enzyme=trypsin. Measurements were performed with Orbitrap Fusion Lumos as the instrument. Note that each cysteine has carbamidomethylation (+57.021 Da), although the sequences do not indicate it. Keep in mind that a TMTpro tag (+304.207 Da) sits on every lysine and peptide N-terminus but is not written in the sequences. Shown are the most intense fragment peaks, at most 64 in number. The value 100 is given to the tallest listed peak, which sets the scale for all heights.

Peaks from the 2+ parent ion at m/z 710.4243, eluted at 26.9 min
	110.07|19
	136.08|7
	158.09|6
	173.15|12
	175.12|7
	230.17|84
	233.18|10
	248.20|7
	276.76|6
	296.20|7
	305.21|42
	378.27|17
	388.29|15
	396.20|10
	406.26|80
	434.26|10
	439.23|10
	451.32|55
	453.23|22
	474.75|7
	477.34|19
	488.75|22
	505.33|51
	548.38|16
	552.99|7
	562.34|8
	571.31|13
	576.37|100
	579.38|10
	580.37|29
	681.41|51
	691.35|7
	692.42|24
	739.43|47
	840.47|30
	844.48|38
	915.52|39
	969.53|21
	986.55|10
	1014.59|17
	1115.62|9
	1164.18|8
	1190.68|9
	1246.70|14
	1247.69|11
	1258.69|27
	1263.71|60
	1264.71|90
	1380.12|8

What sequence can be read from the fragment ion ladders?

Since the precursor at m/z 710.4243 has charge 2+, its neutral mass is 1418.834 Da.

y series, reading in from the C-terminus, initial value water plus a proton (19.018):
y1 451.32: +432.30 = K(+304.21)
y2 580.37: +129.05 = E
y3 681.41: +101.04 = T
y4 844.48: +163.07 = Y
y5 915.52: +71.04 = A
y6 1014.59: +99.07 = V
Between the last y ion and the whole peptide (MH+): 405.25 = T with the terminal +304.21

b series read N-terminus first; origin at a proton (1.007):
b1 406.26: +405.25 = T with the terminal +304.21
b2 505.33: +99.07 = V
b3 576.37: +71.04 = A
b4 739.43: +163.06 = Y
b5 840.47: +101.04 = T
The last b ion falls 561.36 short of MH+ minus water, which corresponds to perhaps E + K(+304.21) (order unknown)

It matches TVAYTEK, which is 1418.827 Da by calculation.

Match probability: 0.99
Identified fragments: 451.32 y1+, 580.37 y2+, 681.41 y3+, 844.48 y4+, 915.52 y5+, 1014.59 y6+, 406.26 b1+, 505.33 b2+, 576.37 b3+, 739.43 b4+, 840.47 b5+, 969.53 b6+, 378.27 a1+, 477.34 a2+, 548.38 a3+, 136.08 imm. Y, 305.21 intact tag